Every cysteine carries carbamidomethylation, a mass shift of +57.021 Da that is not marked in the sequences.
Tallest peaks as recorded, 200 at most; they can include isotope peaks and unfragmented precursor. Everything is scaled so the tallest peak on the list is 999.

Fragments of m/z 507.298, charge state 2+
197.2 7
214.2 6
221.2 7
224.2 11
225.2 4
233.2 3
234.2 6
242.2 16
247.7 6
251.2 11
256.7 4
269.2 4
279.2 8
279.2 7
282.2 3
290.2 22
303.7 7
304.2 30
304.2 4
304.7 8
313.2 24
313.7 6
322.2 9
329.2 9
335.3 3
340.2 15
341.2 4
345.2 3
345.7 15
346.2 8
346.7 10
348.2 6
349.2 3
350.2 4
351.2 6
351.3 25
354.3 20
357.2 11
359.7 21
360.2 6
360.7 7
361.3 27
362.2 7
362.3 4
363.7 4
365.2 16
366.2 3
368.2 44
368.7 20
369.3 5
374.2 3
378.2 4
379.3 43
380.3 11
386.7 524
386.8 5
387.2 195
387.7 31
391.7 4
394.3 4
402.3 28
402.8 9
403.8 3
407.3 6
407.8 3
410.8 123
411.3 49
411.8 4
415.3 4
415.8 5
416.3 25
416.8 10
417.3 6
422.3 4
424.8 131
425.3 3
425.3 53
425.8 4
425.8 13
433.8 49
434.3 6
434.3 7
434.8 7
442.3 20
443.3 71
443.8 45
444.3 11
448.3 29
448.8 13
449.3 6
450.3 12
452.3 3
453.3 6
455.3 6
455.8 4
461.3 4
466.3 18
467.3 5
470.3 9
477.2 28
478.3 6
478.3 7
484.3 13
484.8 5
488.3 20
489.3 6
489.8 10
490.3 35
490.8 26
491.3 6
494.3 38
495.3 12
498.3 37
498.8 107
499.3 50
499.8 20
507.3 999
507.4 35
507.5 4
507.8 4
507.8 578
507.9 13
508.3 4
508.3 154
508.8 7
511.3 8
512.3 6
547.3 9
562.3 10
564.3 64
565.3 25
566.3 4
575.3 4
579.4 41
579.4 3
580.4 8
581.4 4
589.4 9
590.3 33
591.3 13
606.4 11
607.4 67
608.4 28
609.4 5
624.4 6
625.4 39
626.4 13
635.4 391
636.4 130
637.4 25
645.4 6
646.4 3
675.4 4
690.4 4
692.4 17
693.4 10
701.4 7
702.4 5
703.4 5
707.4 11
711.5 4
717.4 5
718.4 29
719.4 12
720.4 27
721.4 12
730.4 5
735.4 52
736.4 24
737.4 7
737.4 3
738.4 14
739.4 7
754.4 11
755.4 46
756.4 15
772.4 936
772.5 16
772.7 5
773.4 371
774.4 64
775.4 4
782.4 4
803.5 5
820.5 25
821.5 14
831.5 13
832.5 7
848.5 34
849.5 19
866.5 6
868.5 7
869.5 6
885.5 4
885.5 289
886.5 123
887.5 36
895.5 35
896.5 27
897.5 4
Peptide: KIHAREIF - very strong
Modified residues: none | Calculated mass: 1012.5818 Da | Matched intensity: 38% | Backbone bonds with an ion: 6 of 7 | Protein: Alpha-enolase (ENO1, P06733) | Order not shown by the fragments: R5-E6
Fragment ions: [(564.3, "y(4)"), (635.4, "y(5) +A"), (772.4, "y(6) +H"), (386.7, "y(6)^2"), (885.5, "y(7) +I"), (379.3, "b(3) +KIH"), (735.4, "b(6) +ARE"), (848.5, "b(7) +I"), (424.8, "b(7)^2"), (755.4, "y(6)-17"), (361.3, "b(3)-18"), (718.4, "b(6)-17"), (351.3, "a(3)"), (820.5, "a(7)"), (380.3, "b(3)+i"), (565.3, "y(4)+i"), (636.4, "y(5)+i"), (719.4, "b(6)-17+i"), (736.4, "b(6)+i"), (756.4, "y(6)-17+i"), (849.5, "b(7)+i"), (886.5, "y(7)+i")]

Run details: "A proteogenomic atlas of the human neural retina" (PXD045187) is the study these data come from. Source species: Homo sapiens. Protease: chymotrypsin. Recorded on timsTOF Pro 2. Fragment m/z values are accurate only to about 0.5.